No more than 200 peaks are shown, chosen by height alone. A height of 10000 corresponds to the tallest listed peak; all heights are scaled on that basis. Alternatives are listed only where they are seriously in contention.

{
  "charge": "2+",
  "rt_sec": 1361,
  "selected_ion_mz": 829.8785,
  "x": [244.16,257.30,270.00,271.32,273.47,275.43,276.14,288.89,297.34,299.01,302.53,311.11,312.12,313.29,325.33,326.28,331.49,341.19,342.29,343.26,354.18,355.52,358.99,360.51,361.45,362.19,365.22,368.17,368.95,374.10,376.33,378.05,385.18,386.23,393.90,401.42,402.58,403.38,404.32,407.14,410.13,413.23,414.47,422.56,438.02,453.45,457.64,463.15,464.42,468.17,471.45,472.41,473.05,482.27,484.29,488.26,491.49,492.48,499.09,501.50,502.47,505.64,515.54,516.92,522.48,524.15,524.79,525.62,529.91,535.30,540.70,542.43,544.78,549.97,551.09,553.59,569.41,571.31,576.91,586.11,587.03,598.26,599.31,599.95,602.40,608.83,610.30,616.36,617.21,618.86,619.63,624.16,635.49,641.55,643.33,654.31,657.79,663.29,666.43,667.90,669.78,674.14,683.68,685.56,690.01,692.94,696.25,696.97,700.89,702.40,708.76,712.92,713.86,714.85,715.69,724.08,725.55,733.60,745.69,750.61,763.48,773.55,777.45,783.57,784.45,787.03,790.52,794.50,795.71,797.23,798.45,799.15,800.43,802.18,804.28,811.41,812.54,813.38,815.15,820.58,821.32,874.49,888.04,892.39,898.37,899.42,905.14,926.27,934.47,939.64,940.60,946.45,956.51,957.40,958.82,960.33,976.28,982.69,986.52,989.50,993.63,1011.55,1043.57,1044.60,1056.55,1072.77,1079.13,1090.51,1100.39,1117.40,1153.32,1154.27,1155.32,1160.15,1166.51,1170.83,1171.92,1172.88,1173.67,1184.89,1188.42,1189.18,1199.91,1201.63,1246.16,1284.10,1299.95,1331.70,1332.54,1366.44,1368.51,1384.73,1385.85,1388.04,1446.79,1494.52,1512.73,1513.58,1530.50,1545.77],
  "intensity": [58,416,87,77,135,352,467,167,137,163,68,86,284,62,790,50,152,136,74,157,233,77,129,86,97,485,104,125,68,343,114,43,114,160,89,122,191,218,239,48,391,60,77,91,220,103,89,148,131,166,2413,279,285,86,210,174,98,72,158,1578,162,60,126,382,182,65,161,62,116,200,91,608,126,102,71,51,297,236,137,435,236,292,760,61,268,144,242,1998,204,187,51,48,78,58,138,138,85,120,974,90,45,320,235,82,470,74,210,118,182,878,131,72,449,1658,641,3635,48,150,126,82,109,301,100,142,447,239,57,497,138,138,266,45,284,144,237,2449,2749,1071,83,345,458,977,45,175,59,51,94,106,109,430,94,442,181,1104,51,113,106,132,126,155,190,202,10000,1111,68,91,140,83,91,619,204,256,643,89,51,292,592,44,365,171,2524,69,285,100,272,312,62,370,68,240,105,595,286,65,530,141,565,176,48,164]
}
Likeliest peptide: LVDC[Carbamidomethyl]QPDEC[Carbamidomethyl]APVQK - very strong
Mods: carbamidomethylation on C4 and carbamidomethylation on C9 | Formula: C68H111N19O25S2 | Theoretical neutral mass: 1657.7440 Da | Precursor error: -0.9 ppm | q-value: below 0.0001 | Precursor neutral mass: 1657.742 Da | Residues the ladder does not order: C4-Q5, D7-E8, P11-V12
Fragment ions: 1043.57 (y9), 724.08 (y12^2), 1188.42 (b10), 811.41 (b7-NH3), 471.45 (y4), 616.36 (b5), 714.85 (y12-H2O^2), 1044.60 (y9+i), 957.40 (b8), 666.43 (y11^2), 702.40 (y6), 599.31 (b5-NH3), 1117.40 (b9), 542.43 (y5), 1384.73 (b12), 1512.73 (b13), 1446.79 (y12), 946.45 (y8), 257.30 (y2-H2O), 1331.70 (y11), 275.43 (y2), 773.55 (y13^2), 598.26 (b5-H2O), 1385.85 (b12+i), 800.43 (a7), 472.41 (y4+i), 696.25 (b6-NH3), 617.21 (b5+i), 1513.58 (b13+i), 1332.54 (y11+i)

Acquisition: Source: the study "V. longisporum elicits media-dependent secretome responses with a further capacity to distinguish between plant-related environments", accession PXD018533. Taxonomy: Verticillium longisporum. Digest: trypsin. Instrument used: LTQ Orbitrap Velos. Fragmentation used: CID. The fragment scans are low resolution (about ±0.5 m/z).